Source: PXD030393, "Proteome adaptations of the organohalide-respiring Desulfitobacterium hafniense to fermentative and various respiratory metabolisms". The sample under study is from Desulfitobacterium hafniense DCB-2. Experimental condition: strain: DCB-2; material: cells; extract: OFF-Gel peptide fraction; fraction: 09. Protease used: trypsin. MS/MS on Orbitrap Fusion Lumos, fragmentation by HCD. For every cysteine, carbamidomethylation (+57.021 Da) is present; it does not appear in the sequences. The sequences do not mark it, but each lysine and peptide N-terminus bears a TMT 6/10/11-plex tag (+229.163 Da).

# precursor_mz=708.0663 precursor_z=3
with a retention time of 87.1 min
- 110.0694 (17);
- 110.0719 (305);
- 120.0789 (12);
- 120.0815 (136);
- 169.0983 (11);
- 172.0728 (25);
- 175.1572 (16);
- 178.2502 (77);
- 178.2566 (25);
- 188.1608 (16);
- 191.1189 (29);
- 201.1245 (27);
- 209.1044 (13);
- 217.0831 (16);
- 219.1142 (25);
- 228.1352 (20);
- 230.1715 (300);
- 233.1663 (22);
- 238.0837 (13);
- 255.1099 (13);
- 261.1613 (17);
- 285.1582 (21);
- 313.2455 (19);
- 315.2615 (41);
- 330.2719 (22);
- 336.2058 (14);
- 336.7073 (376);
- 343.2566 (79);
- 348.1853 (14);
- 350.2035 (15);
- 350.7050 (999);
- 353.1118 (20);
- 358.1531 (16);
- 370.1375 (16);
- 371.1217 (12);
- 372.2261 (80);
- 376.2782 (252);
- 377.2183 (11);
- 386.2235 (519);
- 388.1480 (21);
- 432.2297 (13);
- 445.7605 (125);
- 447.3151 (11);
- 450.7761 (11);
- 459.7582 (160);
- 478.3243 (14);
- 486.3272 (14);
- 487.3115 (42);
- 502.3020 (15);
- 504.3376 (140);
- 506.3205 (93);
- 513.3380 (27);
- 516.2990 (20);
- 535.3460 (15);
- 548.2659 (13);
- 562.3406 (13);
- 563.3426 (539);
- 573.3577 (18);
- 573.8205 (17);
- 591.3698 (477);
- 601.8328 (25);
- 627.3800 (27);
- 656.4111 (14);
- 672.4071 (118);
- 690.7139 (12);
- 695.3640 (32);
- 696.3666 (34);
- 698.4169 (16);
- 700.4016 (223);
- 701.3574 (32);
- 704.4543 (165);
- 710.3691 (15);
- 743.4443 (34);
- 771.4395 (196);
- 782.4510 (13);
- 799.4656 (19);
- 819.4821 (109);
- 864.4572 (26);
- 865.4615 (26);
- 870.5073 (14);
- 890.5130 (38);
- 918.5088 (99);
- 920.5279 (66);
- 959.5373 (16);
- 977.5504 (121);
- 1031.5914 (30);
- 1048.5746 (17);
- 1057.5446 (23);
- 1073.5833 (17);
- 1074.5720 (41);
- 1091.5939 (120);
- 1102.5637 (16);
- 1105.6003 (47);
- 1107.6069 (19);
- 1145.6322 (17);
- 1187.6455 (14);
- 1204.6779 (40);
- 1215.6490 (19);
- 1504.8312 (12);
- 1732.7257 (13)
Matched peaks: 376.2782 -> y(1) +K, 504.3376 -> y(2) +Q, 591.3698 -> y(3) +S, 704.4543 -> y(4) +I, 819.4821 -> y(5) +D, 920.5279 -> y(6) +T, 977.5504 -> y(7) +G, 1091.5939 -> y(8) +N, 1204.6779 -> y(9) +L, 343.2566 -> b(1) +L, 506.3205 -> b(2) +Y, 563.3426 -> b(3) +G, 700.4016 -> b(4) +H, 350.7050 -> b(4)^2+, 771.4395 -> b(5) +A, 386.2235 -> b(5)^2+, 918.5088 -> b(6) +F, 459.7582 -> b(6)^2+, 1031.5914 -> b(7) +L, 516.2990 -> b(7)^2+, 1145.6322 -> b(8) +N, 601.8328 -> b(9)^2+ +G, 486.3272 -> y(2)-H2O, 487.3115 -> y(2)-NH3, 573.3577 -> y(3)-H2O, 959.5373 -> y(7)-H2O, 1073.5833 -> y(8)-H2O, 1074.5720 -> y(8)-NH3, 1187.6455 -> y(9)-NH3, 377.2183 -> b(5)-H2O^2+, 701.3574 -> b(11)-NH3^2+, 315.2615 -> a(1), 478.3243 -> a(2), 535.3460 -> a(3), 672.4071 -> a(4), 743.4443 -> a(5), 890.5130 -> a(6), 172.0728 -> int. NG, 191.1189 -> int. AF-CO, 201.1245 -> int. IS, 209.1044 -> int. HA, 217.0831 -> int. TD, 219.1142 -> int. AF, 228.1352 -> int. LN, 233.1663 -> int. FL-CO, 261.1613 -> int. FL, 285.1582 -> int. LNG, 358.1531 -> int. YGH, 388.1480 -> int. NGTD, 432.2297 -> int. FLNG, 110.0719 -> imm H, 120.0815 -> imm F, 230.1715 -> whole tag
Call: LYGHAFLNGTDISQK - high
Modifications: only the fixed ones
Elemental formula: C91[13C]8H154N22[15N]2O27
Matched intensity: 81%
Cleavages seen: 14 of 14
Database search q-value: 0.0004
Species: Desulfitobacterium hafniense
Observed mass: 2121.177 Da
Residues the ladder does not order: none